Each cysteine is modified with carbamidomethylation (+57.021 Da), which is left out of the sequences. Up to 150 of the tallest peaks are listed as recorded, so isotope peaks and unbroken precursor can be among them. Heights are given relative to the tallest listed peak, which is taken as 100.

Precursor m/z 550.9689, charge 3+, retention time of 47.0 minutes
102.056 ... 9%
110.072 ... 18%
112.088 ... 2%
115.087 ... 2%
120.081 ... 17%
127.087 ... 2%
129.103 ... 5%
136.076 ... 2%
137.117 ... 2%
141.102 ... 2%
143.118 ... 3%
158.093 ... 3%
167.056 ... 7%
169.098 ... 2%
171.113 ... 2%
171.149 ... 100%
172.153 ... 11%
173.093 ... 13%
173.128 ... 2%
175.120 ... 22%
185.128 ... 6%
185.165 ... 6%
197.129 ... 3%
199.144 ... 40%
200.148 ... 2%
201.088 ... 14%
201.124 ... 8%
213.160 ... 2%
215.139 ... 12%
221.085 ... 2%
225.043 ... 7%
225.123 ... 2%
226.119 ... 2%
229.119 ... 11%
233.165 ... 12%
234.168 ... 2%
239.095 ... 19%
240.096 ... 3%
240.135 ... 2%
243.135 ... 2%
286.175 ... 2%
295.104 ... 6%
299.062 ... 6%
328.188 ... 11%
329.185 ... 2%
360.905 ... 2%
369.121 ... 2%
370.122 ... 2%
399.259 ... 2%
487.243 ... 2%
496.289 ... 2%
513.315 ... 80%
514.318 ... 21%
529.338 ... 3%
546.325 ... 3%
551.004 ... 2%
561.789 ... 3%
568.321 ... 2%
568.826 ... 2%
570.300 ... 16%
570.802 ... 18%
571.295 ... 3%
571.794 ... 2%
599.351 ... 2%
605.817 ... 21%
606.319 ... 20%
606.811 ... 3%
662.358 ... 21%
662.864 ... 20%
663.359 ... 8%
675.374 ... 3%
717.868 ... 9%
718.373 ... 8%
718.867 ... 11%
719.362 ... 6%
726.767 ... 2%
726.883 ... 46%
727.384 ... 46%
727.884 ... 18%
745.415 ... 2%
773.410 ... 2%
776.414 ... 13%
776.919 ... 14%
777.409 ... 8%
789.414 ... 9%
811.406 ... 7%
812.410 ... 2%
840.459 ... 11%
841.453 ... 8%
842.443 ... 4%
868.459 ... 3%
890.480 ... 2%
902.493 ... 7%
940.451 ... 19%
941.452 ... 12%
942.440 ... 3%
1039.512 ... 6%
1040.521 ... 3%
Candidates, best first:
1. VVEIAPAAHLDPQLR with a sodium ion in place of a proton (+21.982 Da); the site is not settled [0.90]
Protein match: Pyruvate carboxylase, mitochondrial (PC, P11498)
Location: 274-288
Precursor neutral mass: 1649.885 Da
Peak identities: a2+ (171.15) | y4+ (513.32) | y13++ (726.88) | y13++ M+1 (727.38) | b2+ (199.14) | y1+ (175.12) | y4+ M+1 (514.32) | y11++ (605.82) | y12++ (662.36) | y11++ M+1 (606.32) | y12++ M+1 (662.86) | y13++ M+2 (727.88) | y10++ M+1 (570.80) | Imm-H (110.07) | y10++ (570.30) | y14++ M+1 (776.92) | y14++ (776.41) | EI-CO internal (215.14) | a2+ M+1 (172.15) | VE internal (229.12) | b3+ (328.19) | Imm-E (102.06) | y13-H2O++ (717.87) | VE-CO internal (201.12) | y13-H2O++ M+1 (718.37) | IA internal (185.13) | y10-NH3++ (561.79) | y1-NH3+ (158.09) | PQ internal (226.12) | APA internal (240.14) | Imm-R-NH3 (112.09) | y4-NH3+ (496.29) | EI internal (243.14) | b2+ M+1 (200.15) | EI-H2O internal (225.12) | AP-CO internal (141.10) | AP internal (169.10)

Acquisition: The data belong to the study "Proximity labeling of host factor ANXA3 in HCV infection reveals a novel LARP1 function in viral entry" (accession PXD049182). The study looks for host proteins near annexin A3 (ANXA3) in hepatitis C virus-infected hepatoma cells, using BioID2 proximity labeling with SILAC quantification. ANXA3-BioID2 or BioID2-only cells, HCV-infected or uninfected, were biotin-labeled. Conditions of this sample: organism: Homo sapiens; hepatitis C virus; strain: Huh7.5; material: cell lysate streptavidin pull-down; extract: biotinylated proteins, streptavidin enrichment, in-gel trypsin digest. Protease for the digest: trypsin. The measurements used Q Exactive as the mass spectrometer and HCD for fragmentation.